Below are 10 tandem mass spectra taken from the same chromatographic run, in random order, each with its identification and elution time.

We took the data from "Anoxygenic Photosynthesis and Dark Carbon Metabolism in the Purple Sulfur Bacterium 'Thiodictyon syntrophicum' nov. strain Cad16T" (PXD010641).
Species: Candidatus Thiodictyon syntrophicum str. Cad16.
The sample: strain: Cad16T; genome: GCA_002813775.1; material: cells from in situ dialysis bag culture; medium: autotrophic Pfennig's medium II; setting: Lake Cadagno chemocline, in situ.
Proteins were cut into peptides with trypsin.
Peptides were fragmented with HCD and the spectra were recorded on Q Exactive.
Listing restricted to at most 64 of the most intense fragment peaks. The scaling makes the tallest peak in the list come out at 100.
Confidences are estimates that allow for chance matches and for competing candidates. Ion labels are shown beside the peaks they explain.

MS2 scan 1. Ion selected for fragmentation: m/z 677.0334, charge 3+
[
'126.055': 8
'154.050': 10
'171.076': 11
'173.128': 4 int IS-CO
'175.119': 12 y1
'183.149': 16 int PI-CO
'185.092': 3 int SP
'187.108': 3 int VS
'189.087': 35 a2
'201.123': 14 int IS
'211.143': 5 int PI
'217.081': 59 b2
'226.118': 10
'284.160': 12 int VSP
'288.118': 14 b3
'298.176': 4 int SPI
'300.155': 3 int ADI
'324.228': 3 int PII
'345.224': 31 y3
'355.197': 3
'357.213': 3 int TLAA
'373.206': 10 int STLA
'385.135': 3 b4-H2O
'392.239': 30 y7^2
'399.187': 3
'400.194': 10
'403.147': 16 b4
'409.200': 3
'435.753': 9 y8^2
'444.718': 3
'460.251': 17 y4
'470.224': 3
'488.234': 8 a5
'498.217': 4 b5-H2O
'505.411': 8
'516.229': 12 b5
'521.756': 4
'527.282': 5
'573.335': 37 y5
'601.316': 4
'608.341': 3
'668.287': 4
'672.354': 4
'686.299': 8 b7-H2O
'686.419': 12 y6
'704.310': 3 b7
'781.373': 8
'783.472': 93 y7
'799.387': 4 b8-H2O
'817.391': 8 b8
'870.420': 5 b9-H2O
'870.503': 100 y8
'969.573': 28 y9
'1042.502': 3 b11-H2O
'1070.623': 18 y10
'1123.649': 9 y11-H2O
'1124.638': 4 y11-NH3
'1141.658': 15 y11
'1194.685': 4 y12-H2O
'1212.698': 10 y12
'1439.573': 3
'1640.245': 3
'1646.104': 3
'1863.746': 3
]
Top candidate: SEADISTLAATVSPIIDAVR, secure, 99%
Eluted at 94.8 min

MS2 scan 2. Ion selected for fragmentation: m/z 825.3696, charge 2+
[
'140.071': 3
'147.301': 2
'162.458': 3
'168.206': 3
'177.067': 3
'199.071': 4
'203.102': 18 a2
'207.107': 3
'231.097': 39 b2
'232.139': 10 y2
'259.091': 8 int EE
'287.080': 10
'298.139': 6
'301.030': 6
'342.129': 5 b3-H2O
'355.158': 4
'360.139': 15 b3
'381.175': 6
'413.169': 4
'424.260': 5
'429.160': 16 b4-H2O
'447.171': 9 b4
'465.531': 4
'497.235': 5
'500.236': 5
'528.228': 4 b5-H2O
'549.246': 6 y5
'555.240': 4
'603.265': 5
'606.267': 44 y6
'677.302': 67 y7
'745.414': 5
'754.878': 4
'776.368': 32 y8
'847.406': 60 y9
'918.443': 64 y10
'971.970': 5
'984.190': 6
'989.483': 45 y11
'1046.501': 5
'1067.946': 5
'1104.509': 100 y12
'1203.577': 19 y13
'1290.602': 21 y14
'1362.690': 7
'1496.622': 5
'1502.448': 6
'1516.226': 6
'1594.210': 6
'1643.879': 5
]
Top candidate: TEESVDAAAVAGGMEGR, probable, 90%
Eluted at 48.0 min

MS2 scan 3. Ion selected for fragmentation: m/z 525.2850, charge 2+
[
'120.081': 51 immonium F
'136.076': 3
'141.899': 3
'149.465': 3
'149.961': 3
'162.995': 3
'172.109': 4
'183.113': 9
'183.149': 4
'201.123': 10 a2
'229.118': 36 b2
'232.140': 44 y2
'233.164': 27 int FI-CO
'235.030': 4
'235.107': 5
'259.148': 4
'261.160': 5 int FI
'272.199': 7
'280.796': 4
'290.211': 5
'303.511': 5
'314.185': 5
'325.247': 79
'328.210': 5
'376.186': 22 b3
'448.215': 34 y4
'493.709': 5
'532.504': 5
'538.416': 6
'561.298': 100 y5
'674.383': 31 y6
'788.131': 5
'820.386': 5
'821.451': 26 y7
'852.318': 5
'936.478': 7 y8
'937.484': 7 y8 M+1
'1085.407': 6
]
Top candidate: LDFILTDGR, secure, 99%
Eluted at 69.5 min

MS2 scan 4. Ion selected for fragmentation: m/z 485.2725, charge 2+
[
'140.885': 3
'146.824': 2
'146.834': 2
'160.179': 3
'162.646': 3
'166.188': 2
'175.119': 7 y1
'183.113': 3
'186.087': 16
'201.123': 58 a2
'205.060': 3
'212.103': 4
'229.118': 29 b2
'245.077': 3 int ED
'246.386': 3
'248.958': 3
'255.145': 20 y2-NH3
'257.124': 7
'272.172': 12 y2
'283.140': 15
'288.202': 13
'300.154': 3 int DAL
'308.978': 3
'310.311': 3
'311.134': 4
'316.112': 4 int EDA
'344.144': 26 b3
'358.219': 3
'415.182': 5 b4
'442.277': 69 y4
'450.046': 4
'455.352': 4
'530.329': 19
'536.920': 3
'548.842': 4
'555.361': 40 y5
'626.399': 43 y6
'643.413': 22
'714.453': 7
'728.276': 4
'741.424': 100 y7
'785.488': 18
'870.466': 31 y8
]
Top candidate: VEDALGLPR, secure, 99%
Eluted at 45.7 min

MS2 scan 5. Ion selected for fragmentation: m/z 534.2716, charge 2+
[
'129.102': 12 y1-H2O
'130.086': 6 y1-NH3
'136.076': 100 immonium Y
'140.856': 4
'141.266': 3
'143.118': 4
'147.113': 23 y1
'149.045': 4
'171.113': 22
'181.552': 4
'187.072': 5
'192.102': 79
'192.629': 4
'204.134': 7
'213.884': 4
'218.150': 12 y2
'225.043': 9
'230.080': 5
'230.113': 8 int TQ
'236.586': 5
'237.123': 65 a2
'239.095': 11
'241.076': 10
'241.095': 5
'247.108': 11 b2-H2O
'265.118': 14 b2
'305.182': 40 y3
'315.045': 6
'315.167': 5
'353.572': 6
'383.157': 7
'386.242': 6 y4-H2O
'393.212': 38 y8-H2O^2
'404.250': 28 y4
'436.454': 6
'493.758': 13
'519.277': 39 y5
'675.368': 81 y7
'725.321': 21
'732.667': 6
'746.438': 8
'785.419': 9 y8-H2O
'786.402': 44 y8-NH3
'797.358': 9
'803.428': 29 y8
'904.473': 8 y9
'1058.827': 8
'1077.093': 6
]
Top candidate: YTQGVDVSAK, secure, 99%
Eluted at 20.5 min

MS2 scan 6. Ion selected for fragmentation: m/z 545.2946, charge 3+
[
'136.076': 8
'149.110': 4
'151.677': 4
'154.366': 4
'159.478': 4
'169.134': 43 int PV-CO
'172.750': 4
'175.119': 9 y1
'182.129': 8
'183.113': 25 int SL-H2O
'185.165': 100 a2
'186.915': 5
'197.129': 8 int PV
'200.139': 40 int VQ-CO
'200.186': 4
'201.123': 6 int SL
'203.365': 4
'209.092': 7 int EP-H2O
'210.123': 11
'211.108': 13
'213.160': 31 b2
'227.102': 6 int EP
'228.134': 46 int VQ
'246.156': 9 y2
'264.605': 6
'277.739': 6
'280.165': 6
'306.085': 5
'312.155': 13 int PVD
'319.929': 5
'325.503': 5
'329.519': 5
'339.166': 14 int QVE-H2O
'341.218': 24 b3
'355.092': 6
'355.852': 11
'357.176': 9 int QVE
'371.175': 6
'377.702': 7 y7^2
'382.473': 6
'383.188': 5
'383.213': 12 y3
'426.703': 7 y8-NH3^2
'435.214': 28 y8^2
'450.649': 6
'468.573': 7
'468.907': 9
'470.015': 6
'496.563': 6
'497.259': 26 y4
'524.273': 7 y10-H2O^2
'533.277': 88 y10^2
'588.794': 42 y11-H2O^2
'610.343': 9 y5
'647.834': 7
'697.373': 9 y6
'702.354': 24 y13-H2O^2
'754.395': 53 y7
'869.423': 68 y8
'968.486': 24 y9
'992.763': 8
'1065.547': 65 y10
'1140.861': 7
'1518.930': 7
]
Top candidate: IVQVEPVDGSLNHAR, secure, 99%
Eluted at 36.8 min

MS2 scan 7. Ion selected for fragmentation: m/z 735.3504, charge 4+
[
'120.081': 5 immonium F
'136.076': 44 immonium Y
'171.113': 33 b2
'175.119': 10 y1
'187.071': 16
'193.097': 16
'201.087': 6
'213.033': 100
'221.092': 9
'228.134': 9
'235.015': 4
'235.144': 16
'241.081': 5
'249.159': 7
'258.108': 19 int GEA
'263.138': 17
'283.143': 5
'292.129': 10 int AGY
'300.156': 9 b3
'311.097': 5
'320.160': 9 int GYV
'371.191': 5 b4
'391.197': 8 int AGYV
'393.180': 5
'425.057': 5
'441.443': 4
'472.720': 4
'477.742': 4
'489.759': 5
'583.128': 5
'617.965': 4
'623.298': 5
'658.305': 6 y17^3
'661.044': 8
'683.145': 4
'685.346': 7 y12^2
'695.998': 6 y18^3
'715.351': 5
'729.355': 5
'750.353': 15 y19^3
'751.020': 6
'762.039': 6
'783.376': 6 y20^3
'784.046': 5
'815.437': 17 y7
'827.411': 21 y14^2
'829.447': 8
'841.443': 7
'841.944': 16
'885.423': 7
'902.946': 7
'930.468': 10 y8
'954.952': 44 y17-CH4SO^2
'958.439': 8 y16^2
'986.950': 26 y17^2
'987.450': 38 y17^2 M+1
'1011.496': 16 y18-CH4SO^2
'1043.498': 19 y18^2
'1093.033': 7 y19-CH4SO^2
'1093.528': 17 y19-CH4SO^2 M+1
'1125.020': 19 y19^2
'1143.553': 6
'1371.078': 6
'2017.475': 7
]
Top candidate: LGEAGYVYIGM[Oxidation]DHFARPDDELAQAQR, secure, 99%
Eluted at 62.3 min

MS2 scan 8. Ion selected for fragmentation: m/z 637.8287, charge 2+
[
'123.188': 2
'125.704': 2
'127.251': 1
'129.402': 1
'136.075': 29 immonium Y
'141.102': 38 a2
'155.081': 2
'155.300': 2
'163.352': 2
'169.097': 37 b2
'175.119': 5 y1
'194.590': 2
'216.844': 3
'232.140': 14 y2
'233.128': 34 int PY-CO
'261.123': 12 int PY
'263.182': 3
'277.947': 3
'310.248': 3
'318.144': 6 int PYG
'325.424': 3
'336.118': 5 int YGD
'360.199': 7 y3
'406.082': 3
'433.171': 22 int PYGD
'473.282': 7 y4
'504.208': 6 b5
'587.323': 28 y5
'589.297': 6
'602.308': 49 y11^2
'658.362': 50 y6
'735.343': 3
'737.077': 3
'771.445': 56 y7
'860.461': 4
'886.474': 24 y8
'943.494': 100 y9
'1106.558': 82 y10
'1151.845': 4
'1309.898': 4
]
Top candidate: APYGDLANLQGR, secure, 99%
Eluted at 48.8 min

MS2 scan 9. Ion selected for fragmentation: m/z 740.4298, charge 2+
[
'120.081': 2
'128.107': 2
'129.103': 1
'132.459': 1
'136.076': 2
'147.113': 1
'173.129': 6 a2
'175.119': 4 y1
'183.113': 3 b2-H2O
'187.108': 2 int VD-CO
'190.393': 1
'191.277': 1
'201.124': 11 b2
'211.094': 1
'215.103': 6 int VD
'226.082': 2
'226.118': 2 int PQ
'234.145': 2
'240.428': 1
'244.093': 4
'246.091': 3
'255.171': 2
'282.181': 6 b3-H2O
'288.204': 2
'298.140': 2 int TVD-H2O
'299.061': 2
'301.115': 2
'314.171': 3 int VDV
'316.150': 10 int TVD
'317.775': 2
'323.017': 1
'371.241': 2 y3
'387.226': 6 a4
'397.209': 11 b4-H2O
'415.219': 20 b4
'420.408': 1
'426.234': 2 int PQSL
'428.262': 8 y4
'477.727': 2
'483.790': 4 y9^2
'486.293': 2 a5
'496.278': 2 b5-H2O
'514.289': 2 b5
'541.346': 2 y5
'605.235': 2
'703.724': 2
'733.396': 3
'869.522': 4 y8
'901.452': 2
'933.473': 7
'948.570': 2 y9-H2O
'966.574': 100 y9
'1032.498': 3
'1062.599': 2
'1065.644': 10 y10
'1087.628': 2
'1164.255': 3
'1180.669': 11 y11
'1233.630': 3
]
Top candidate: VTVDVPQSLIGPVR, secure, 99%
Eluted at 71.9 min

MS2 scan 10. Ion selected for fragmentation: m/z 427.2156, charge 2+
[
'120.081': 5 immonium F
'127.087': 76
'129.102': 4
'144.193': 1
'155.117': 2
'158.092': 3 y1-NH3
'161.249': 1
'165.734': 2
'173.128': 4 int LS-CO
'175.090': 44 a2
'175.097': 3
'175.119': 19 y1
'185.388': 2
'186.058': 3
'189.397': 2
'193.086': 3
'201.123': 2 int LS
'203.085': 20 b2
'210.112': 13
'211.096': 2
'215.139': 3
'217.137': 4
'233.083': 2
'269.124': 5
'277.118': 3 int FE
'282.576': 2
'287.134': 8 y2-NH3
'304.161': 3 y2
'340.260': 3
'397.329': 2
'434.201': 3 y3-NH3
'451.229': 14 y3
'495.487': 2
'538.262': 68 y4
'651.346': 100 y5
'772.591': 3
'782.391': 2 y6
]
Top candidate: AMLSFER, secure, 99%
Eluted at 42.8 min